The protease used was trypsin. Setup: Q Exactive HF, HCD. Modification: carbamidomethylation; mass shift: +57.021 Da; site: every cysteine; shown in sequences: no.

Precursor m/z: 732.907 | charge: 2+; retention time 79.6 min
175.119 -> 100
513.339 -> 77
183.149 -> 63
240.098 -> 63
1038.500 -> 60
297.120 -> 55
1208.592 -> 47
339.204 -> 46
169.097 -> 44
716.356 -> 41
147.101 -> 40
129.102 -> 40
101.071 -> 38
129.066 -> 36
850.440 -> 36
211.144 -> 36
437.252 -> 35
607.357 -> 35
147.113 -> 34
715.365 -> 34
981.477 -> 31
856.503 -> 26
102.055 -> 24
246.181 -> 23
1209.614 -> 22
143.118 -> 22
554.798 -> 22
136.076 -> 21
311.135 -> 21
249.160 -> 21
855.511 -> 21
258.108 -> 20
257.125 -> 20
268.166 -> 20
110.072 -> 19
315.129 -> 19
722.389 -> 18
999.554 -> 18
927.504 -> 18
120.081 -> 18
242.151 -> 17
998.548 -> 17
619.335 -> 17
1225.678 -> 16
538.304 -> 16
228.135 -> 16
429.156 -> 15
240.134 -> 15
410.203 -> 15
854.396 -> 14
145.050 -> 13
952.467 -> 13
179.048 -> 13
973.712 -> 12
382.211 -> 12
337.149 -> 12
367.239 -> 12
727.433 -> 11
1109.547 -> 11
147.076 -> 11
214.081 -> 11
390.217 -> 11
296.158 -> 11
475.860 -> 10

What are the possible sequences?
PLQQAAEDVPAVVK
Estimated confidence: 0.99
Competing matches: none close

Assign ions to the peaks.
513.339 is y5, 183.149 is a2, 339.204 is b3, 129.102 is y1-H2O, 101.071 is immonium Q, 211.144 is b2, 147.113 is y1, 102.055 is immonium E, 246.181 is y2, 554.798 is y11-H2O 2+, 268.166 is internal VPA, 999.554 is y10 iso1, 927.504 is y9, 998.548 is y10, 619.335 is y12-NH3 2+, 538.304 is b5, 952.467 is b9, 727.433 is y7

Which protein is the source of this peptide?
Uncharacterized protein (CHLRE_17g727550v5, A0A2K3CQR7), residues 553 to 566.

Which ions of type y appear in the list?
y1, y2, y5, y7, y9 and y10.

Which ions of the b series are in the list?
b2, b3, b5 and b9.